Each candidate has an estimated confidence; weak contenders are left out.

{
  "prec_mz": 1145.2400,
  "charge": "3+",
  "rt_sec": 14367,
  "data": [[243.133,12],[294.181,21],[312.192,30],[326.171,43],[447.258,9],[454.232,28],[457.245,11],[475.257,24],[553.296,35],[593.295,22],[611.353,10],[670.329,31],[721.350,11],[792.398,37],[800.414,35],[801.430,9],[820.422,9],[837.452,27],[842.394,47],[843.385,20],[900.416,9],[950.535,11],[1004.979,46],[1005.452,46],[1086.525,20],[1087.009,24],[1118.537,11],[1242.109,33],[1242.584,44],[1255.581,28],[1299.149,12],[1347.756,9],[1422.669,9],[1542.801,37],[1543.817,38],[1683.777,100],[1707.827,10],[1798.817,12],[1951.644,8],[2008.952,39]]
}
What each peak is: 294.181 int(PLT-H2O); 312.192 int(PLT); 326.171 int(PDL); 454.232 int(PDLQ); 475.257 int(PLTY); 593.295 b6-NH3; 670.329 y5; 721.350 b7-NH3; 820.422 b8-NH3; 837.452 b8; 842.394 y7; 950.535 b9; 1004.979 y17 2+; 1005.452 y8; 1086.525 y18 2+; 1118.537 y9; 1242.109 y21 2+; 1255.581 y10; 1683.777 y14; 1798.817 y15; 2008.952 y17
Best hit: GLNPDLQVIPLTYPLDPTTEHIYGDNFFSR selected as M+1
Confidence: 90%
Matched intensity: 63%
Protein match: Ubiquitin-like modifier-activating enzyme 7 (UBA7, P41226)
Protein positions: 502-531

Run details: Sample origin: Homo sapiens. Recorded for this sample: material: colon mucosa biopsy (sigmoid); clinical group: healthy control; method: nanoLC C18, Q Exactive Plus, positive DDA, label-free. Proteins were proteolysed with trypsin. Fragmentation technique: HCD.